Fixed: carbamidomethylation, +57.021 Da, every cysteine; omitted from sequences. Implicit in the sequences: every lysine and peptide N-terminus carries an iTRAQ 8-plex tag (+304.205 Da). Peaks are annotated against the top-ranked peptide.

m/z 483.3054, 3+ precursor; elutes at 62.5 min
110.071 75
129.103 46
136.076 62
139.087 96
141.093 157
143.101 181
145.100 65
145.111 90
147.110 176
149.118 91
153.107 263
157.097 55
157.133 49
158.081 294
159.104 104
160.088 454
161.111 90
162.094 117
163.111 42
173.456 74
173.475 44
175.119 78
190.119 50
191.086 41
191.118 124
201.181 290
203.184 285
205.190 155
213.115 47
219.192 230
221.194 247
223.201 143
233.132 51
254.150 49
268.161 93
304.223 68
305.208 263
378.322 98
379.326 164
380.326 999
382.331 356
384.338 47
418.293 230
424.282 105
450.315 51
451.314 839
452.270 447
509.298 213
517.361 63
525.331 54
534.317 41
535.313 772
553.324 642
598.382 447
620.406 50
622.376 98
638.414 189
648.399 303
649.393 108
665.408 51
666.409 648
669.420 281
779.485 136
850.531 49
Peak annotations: 451.314 y1 +K | 598.382 y2 +F | 669.420 y3 +A | 553.324 b2 +FT | 666.409 b3 +L | 779.485 b4 +I | 850.531 b5 +A | 535.313 b2-H2O | 648.399 b3-H2O | 424.282 a1 | 525.331 a2 | 638.414 a3 | 305.208 tag ion
Rank 1: FTLIAFK
Est. probability: 99%
Mods: only the fixed ones; Theoretical neutral mass: 1446.9060 Da; Precursor mass error: -8.0 ppm; Intensity explained: 38%; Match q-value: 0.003; Precursor neutral mass: 1446.894 Da; Residues the ladder does not order: F1-T2

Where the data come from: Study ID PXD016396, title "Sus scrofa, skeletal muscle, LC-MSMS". This one is from Sus scrofa domesticus. Weaned piglets were fed a control diet (1.31% lysine), a lysine-deficient diet (0.83%), or a lysine-deficient diet followed by rescue with the control level, to test whether satellite cells and the mTORC1 pathway mediate lysine-driven muscle growth. Longissimus dorsi muscle from day 28 was analysed by 8-plex iTRAQ proteomics, with the three diet groups multiplexed in each run. Conditions of this sample: run type: fraction series; strain: Duroc x Landrace x Large White crossbred; material: longissimus dorsi skeletal muscle; multiplexed diets: control (1.31% lysine), lysine deficiency (0.83% lysine), lysine rescue, pooled reference; fraction: 14. Proteins were subjected to digestion with trypsin. How were the spectra acquired? On Orbitrap Fusion, using HCD.